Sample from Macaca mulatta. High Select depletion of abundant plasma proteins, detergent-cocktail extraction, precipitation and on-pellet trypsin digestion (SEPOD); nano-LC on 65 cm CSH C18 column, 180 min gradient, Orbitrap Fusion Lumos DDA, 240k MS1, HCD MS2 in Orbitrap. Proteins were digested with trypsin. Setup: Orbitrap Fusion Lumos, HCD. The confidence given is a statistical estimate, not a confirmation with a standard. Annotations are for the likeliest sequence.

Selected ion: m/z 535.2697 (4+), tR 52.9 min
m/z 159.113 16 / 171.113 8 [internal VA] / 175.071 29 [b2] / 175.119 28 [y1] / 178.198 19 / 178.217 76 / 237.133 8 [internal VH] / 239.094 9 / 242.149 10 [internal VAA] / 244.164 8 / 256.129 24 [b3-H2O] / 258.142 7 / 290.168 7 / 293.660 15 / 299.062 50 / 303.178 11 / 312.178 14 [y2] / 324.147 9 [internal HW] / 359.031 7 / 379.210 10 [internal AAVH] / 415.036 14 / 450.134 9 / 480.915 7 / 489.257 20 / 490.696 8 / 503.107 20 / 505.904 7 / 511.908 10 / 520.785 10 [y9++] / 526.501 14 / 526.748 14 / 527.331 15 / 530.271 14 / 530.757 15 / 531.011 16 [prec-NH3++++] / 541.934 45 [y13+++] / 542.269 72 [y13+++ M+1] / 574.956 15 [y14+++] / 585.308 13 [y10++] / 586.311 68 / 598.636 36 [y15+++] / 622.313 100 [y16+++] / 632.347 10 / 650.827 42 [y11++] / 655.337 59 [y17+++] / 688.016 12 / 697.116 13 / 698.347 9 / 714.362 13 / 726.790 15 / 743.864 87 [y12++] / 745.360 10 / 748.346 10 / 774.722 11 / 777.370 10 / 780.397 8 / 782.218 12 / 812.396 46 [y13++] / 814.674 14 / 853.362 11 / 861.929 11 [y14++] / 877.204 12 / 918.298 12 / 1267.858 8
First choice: SSVAAVHWMEGSVVTREHR, probability 99%
Modifications: none | Monoisotopic mass: 2137.0487 Da | Mass error: +0.5 ppm | Matched intensity: 51% | Stretches of unproven order: G11-E17